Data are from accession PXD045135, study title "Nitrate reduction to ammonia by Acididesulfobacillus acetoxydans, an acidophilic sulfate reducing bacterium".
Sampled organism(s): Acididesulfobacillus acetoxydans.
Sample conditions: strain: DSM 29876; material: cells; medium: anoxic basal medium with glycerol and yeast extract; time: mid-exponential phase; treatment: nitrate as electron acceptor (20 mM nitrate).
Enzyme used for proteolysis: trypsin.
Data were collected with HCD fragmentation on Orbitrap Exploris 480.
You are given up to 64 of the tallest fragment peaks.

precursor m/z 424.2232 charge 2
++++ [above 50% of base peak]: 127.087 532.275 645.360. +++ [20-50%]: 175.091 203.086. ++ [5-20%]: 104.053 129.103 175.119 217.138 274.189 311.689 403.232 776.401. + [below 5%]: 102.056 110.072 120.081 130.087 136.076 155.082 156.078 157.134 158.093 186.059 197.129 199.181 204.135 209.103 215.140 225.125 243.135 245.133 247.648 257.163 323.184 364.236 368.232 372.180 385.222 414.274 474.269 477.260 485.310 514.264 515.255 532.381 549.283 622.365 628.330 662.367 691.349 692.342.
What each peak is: 645.360 -> y5, 532.275 -> y4, 175.091 -> a2, 203.086 -> b2, 274.189 -> y2, 403.232 -> y3, 175.119 -> y1, 217.138 -> internal MI-CO, 776.401 -> y6, 104.053 -> immonium M, 323.184 -> y5 2+, 514.264 -> y4-H2O, 243.135 -> internal IE, 372.180 -> internal IEE, 215.140 -> internal IE-CO, 257.163 -> y2-NH3, 385.222 -> y3-H2O, 158.093 -> y1-NH3, 628.330 -> y5-NH3, 245.133 -> internal MI, 102.056 -> immonium E, 225.125 -> internal IE-H2O
Top candidate: AMIEEVR
Conf.: 0.99
Mods: none; Formula: C35H62N10O12S; Calculated mass: 846.4269 Da; Mass error: +5.8 ppm; Explained intensity: 74%; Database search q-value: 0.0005; Protein match: Fructose-1,6-bisphosphatase (DEACI_0376, A0A8S0W6D3); Neutral mass: 846.432 Da